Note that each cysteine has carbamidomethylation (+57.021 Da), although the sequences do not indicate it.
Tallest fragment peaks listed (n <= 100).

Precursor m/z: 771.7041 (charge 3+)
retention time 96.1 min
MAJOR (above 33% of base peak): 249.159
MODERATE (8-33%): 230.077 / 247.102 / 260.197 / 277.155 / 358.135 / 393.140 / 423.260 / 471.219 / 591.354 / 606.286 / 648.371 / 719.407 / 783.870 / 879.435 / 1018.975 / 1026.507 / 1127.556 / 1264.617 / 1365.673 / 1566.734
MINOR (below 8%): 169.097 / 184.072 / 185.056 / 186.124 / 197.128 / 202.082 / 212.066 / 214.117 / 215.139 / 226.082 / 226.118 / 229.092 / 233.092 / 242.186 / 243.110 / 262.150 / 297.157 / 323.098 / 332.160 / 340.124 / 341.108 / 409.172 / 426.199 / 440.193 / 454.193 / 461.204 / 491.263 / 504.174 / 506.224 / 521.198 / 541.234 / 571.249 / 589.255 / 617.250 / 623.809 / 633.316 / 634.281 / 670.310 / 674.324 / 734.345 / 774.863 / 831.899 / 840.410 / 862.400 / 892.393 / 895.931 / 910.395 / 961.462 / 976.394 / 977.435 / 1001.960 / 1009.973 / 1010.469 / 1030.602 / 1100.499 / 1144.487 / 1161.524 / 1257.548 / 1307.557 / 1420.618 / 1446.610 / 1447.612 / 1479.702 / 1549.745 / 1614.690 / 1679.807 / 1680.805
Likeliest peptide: LYN[Deamidated]NQISNTHTFCAGPAYLK [95%]
Precursor mass error: +0.4 ppm
Backbone bonds with an ion: 18 of 19
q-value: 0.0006
Observed mass: 2312.090 Da
Order not fixed by the main ion series: L19-K20
Peaks accounted for:
m/z 169.097: internal-PA
m/z 184.072: internal-SN-18
m/z 202.082: internal-SN
m/z 226.118: internal-AGP
m/z 230.077: internal-N[Deamidated]N
m/z 242.186: y2-18
m/z 243.110: internal-NQ
m/z 249.159: a2
m/z 260.197: y2
m/z 277.155: b2
m/z 297.157: internal-AGPA
m/z 332.160: internal-PAY
m/z 358.135: internal-N[Deamidated]NQ
m/z 393.140: internal-YN[Deamidated]N
m/z 423.260: y3
m/z 471.219: internal-N[Deamidated]NQI
m/z 506.224: b4
m/z 521.198: internal-YN[Deamidated]NQ
m/z 591.354: y5
m/z 606.286: a5
m/z 617.250: b5-17
m/z 623.809: y11-18^2
m/z 634.281: b5
m/z 648.371: y6
m/z 674.324: y12-18^2
m/z 719.407: y7
m/z 774.863: y14-18^2
m/z 783.870: y14^2
m/z 831.899: y15-17^2
m/z 840.410: y15^2
m/z 879.435: y8
m/z 895.931: y16-17^2
m/z 910.395: b16^2
m/z 961.462: y17^2
m/z 1009.973: y18-18^2
m/z 1010.469: y18-17^2
m/z 1018.975: y18^2
m/z 1026.507: y9
m/z 1100.499: y19^2
m/z 1127.556: y10
m/z 1264.617: y11
m/z 1365.673: y12
m/z 1479.702: y13
m/z 1566.734: y14
m/z 1679.807: y15
m/z 1680.805: y15 13C

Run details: The proteins were cleaved with trypsin. Spectra were acquired on Q Exactive Plus.